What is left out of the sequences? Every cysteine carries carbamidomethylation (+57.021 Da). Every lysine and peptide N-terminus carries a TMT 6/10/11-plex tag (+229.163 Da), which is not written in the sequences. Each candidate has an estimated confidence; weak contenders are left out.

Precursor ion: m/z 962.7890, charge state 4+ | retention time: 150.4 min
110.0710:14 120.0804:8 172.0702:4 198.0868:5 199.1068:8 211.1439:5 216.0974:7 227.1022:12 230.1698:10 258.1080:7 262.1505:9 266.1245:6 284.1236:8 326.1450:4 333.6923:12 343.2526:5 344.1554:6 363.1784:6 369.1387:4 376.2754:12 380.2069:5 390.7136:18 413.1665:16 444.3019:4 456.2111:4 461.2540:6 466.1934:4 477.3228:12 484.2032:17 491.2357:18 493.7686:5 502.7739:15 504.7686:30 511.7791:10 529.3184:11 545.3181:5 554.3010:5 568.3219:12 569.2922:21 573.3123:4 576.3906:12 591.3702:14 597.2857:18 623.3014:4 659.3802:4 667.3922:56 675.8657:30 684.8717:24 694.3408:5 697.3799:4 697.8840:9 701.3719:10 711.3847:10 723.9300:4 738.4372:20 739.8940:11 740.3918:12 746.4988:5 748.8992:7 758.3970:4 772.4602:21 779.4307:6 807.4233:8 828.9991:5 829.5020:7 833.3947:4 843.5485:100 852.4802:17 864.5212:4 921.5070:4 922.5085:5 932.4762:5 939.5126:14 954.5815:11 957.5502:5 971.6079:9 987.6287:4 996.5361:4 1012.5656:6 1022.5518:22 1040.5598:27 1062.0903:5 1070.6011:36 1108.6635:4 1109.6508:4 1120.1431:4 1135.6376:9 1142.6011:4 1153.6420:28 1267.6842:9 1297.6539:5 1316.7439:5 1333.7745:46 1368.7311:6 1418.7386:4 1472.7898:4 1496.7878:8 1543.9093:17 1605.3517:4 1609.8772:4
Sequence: LTFFNSTLNTAGLVPEGEALPIPGAHQPGIVTK, probability 99%
Modifications: only the fixed ones | Theoretical neutral mass: 3847.1290 Da | Precursor error: -0.5 ppm | Explained intensity: 66% | Bonds covered: 26 of 32 | Protein: 10-formyltetrahydrofolate dehydrogenase (ALDH1L1, A0ABI7XFW3) | Protein positions: 242-274 | Stretches of unproven order: A11-G12, P15-E16, G17-E18, P23-A25, G29-I30
Assigned peaks:
m/z 110.0710: imm(H)
m/z 120.0804: imm(F)
m/z 198.0868: int(NT-H2O)
m/z 199.1068: int(PE-CO)
m/z 211.1439: int(LP)
m/z 216.0974: int(NT)
m/z 227.1022: int(PE)
m/z 230.1698: whole tag
m/z 258.1080: int(GEA)
m/z 266.1245: int(HQ)
m/z 284.1236: int(PEG)
m/z 343.2526: b1
m/z 344.1554: int(NTAG)
m/z 363.1784: int(HQP)
m/z 376.2754: y1
m/z 413.1665: int(PEGE)
m/z 444.3019: b2
m/z 477.3228: y2
m/z 484.2032: int(PEGEA)
m/z 491.2357: int(PGAHQ)
m/z 573.3123: int(PIPGAH)
m/z 576.3906: y3
m/z 591.3702: b3
m/z 597.2857: int(PEGEAL)
m/z 667.3922: y11²⁺
m/z 723.9300: y12²⁺
m/z 738.4372: b4
m/z 746.4988: y5
m/z 772.4602: y13²⁺
m/z 828.9991: y14²⁺
m/z 829.5020: y14²⁺ 13C
m/z 843.5485: y6
m/z 852.4802: b5
m/z 864.5212: y15²⁺
m/z 921.5070: b6-H2O
m/z 922.5085: b6-H2O 13C
m/z 939.5126: b6
m/z 954.5815: y7-NH3
m/z 957.5502: y17²⁺
m/z 971.6079: y7
m/z 1012.5656: a7
m/z 1022.5518: b7-H2O
m/z 1040.5598: b7
m/z 1062.0903: y19-NH3²⁺
m/z 1070.6011: y19²⁺
m/z 1108.6635: y8
m/z 1120.1431: y20²⁺
m/z 1153.6420: b8
m/z 1267.6842: b9
m/z 1316.7439: y11-NH3
m/z 1333.7745: y11
m/z 1368.7311: b10
m/z 1496.7878: b12
m/z 1543.9093: y13
m/z 1609.8772: b13

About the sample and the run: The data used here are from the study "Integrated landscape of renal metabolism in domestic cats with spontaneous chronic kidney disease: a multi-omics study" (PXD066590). Sample: Felis catus. Sample conditions: material: kidney medulla. Proteins were cut into peptides with trypsin. Instrument of acquisition: Orbitrap Fusion Lumos.